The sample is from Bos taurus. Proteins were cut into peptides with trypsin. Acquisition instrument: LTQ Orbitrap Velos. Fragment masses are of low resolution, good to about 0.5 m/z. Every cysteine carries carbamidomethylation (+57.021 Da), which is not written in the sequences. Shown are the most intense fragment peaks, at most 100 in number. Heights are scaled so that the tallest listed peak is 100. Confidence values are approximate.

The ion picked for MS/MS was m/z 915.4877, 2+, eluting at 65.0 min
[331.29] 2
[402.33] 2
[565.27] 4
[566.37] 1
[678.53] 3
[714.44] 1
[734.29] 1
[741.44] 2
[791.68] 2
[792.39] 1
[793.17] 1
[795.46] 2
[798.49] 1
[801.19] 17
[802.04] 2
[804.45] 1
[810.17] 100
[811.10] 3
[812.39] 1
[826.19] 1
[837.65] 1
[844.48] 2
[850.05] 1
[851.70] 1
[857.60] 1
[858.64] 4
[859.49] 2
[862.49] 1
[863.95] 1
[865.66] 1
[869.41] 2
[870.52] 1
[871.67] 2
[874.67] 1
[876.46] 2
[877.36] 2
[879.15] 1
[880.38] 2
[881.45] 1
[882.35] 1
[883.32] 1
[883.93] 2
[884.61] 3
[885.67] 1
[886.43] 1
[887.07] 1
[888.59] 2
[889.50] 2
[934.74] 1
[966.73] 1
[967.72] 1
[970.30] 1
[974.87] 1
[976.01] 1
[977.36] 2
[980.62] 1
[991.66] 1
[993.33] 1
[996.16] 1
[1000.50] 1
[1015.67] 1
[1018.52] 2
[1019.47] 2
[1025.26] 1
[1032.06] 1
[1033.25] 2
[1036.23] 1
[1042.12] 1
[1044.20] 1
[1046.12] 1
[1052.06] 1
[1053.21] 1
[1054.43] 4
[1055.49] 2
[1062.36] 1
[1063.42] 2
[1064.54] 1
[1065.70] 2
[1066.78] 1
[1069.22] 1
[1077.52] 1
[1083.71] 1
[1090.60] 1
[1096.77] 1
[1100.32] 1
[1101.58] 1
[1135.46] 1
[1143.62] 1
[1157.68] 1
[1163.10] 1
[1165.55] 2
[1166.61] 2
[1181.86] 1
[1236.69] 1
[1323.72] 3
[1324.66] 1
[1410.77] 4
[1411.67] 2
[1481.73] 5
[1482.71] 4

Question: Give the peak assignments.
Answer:
y5: 565.27
y6: 678.53
y9: 1018.52
y10: 1165.55
y12: 1323.72
y13: 1410.77
y14: 1481.73
y15 2+: 810.17
y16 2+: 858.64
y15-H2O 2+: 801.19
b3-H2O: 331.29
y5 M+1: 566.37
y10 M+1: 1166.61
y12 M+1: 1324.66
y13 M+1: 1411.67
y14 M+1: 1482.71

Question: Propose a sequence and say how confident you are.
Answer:
#1 NPHASSAFLNLIGFVSR (0.99)